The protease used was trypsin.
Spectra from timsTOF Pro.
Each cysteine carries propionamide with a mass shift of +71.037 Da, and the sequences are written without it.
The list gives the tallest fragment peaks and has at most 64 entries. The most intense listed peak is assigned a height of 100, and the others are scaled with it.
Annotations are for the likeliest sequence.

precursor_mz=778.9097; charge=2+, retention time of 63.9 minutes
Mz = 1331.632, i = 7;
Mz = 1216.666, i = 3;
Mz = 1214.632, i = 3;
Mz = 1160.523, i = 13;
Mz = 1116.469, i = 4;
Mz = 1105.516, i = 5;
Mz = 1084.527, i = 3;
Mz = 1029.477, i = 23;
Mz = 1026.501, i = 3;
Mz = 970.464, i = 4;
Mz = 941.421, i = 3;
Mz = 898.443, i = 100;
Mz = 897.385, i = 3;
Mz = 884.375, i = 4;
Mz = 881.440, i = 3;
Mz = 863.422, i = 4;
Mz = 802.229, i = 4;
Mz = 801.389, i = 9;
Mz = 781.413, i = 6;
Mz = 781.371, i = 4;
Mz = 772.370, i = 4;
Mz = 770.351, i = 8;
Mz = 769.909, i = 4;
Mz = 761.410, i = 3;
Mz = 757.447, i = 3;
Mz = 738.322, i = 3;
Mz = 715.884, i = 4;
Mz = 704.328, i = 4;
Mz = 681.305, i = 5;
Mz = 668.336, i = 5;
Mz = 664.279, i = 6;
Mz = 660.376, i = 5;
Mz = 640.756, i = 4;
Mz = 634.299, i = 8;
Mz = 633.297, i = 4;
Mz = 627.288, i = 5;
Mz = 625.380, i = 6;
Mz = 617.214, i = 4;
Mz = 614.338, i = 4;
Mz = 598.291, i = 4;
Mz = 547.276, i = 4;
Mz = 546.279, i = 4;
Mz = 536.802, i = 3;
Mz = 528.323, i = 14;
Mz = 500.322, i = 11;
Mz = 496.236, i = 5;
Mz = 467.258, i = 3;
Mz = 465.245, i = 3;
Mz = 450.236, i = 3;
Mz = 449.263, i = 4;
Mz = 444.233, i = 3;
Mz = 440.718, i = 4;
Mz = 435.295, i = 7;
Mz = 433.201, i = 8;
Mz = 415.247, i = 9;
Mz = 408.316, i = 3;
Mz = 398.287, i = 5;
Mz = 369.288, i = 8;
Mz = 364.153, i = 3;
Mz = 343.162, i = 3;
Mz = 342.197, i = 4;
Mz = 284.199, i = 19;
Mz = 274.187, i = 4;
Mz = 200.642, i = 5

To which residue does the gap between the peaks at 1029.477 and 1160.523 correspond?
Peak-to-peak difference 131.046; matches methionine (M), residue mass 131.040.

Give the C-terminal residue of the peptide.
That is lysine (K).

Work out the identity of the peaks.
[(898.44, "y8+"), (1029.48, "y9+"), (284.20, "b3+"), (528.32, "b5+"), (1160.52, "y10+"), (801.39, "y7+"), (496.24, "y4+"), (704.33, "y6+"), (633.30, "y5+"), (769.91, "p-H2O++"), (440.72, "y8-H2O++")]

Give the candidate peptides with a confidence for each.
#1 ILGLMMPPAHYDAK: 99%

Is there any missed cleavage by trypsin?
Zero missed sites.

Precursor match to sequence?
Using the theoretical m/z of 778.9018, one obtains an error of +10.1 ppm.

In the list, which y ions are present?
y4, y5, y6, y7, y8, y9 and y10.

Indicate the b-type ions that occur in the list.
b3 and b5.